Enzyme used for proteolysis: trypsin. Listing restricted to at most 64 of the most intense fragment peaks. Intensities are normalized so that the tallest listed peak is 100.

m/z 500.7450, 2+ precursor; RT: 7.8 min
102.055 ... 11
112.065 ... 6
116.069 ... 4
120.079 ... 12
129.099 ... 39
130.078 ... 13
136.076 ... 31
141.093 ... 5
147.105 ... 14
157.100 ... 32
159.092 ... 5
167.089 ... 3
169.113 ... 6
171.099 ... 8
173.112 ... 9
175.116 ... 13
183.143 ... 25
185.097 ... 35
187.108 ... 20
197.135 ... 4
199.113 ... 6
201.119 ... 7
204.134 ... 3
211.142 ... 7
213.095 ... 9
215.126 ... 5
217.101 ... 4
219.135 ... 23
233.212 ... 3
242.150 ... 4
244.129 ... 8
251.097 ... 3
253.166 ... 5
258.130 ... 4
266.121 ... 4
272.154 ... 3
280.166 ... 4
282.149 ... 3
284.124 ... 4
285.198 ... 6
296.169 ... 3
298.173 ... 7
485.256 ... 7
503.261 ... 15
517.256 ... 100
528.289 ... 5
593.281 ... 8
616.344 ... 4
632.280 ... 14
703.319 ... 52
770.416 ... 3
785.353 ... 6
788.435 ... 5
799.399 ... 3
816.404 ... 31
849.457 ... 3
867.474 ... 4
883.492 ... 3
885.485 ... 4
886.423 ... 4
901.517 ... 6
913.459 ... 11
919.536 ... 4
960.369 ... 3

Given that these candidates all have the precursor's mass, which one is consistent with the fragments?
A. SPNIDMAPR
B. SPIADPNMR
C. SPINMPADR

B, peptide SPIADPNMR. Tally of matched b and y ions: 3 for A, 7 for B and 5 for C.

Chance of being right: 0.90
Marked peaks: 175.116 [y1], 517.256 [y4], 632.280 [y5], 703.319 [y6], 816.404 [y7], 913.459 [y8], 298.173 [b3], 280.166 [b3-H2O], 157.100 [a2], 284.124 [internal-ADP]